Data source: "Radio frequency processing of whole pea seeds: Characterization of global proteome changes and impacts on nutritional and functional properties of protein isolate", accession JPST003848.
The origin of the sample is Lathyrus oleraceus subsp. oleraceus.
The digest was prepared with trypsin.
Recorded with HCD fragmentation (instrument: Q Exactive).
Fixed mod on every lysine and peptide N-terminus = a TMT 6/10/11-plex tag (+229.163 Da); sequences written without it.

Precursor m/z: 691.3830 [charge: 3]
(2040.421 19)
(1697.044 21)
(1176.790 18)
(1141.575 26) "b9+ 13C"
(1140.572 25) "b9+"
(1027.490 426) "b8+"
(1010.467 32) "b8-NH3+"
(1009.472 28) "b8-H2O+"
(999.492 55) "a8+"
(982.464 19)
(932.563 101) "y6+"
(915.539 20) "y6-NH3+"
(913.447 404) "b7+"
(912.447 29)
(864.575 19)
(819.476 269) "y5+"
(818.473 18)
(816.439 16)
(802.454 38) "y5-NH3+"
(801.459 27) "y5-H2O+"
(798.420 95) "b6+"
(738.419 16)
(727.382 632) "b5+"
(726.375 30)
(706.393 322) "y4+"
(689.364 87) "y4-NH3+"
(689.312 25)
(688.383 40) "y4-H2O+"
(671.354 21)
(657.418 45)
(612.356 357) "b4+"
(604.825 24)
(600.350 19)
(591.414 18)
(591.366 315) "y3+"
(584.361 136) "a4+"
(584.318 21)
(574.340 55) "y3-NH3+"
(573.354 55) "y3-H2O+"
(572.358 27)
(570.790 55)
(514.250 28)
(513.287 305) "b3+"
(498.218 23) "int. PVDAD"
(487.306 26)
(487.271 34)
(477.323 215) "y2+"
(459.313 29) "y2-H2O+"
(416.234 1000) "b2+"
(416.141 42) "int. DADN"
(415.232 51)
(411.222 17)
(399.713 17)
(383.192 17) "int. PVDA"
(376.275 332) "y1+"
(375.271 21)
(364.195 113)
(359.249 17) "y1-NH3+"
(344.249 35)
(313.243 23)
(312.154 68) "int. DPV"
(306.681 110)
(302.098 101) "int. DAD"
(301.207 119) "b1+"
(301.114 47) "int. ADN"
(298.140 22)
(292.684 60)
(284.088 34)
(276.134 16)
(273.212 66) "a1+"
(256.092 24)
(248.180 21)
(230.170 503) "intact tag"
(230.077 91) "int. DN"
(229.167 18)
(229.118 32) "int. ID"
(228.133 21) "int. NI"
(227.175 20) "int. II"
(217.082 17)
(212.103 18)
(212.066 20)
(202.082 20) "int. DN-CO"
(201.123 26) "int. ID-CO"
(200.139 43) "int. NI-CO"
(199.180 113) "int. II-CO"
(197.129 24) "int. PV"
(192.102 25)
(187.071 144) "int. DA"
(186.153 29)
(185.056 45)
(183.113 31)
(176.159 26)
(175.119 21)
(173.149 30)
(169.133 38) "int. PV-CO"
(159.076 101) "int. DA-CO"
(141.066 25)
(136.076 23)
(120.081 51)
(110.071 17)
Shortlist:
  ADPVDADNIIIDNTK (99%)
Modifications: only the fixed ones
Molecular formula: C84[13C]8H152N20[15N]2O31
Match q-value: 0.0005
Protein: MBD domain-containing protein (KIW84_077030, A0A9D5A341)
Observed mass: 2071.127 Da
Order not fixed by the main ion series: none